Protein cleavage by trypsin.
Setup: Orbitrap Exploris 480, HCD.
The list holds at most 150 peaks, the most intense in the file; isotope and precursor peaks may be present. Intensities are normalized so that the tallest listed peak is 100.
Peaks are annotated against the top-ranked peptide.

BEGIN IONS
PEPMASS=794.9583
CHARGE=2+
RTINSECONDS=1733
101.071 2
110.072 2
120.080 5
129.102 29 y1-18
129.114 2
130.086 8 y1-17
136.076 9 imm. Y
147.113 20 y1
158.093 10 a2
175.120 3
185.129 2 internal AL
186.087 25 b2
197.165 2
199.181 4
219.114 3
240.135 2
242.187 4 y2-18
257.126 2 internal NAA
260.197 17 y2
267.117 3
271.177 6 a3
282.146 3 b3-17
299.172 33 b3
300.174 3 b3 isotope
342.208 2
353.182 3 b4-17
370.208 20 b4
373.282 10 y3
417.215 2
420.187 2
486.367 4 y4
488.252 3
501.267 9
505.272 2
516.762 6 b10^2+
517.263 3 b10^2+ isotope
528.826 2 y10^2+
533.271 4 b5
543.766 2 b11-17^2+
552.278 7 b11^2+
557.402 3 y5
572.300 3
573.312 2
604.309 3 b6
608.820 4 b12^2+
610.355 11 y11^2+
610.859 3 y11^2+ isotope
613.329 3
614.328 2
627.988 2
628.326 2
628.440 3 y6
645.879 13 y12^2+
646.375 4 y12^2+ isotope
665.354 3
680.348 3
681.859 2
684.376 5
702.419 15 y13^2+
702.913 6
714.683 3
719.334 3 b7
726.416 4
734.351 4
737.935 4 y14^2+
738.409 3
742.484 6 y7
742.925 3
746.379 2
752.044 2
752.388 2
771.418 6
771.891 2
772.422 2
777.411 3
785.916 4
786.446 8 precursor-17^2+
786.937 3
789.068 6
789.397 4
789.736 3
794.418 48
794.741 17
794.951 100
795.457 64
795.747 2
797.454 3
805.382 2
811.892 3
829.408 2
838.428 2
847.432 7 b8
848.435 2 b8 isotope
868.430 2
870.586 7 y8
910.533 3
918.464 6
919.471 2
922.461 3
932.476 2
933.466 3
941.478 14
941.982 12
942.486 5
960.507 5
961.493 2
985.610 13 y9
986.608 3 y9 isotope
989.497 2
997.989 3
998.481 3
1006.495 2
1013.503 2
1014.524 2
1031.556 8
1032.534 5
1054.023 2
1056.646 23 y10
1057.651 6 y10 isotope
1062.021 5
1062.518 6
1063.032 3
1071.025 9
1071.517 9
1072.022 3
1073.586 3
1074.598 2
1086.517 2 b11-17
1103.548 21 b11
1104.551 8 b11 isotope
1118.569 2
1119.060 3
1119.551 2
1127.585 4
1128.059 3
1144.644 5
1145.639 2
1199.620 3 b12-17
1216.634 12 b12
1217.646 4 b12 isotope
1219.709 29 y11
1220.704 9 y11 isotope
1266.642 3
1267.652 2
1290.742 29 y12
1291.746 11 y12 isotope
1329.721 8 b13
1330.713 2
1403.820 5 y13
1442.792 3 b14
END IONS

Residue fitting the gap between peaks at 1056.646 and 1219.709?
That is a gap of 163.063, so it matches tyrosine (Y) (residue mass 163.063).

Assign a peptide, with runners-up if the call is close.
* NALAYADKNAAILIK (99%)